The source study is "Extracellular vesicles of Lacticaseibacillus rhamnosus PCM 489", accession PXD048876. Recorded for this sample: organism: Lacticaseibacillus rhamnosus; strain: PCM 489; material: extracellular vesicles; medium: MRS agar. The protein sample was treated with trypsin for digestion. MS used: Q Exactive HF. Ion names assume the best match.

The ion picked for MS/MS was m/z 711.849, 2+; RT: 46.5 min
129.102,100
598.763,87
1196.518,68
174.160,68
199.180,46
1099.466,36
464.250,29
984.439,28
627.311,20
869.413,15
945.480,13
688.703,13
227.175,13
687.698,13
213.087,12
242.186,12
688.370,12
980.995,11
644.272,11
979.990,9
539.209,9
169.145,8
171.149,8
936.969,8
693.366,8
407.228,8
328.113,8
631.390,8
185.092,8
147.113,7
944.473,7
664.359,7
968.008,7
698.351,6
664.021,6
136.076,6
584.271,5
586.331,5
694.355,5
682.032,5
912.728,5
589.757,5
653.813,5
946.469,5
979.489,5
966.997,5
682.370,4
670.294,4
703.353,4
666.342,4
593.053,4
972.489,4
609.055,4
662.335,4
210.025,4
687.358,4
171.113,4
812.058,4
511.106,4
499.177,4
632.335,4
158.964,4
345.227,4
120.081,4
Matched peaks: y1-H2O 129.102; imm(Y) 136.076; y1 147.113; int PD-CO 185.092; a2 199.180; int PD 213.087; b2 227.175; int PDD 328.113; y3 407.228; y4 464.250; int PDDGN 499.177; y11-H2O^2 589.757; y11^2 598.763; y5 627.311; y6 698.351; y8 869.413; y9 984.439; y10 1099.466; y11 1196.518
Top candidate: IIPDDGNAYGPYK (prob. 0.99)
Modified residues: none | Formula: C65H95N15O21 | Matched intensity: 59% | Bonds covered: 9 of 12 | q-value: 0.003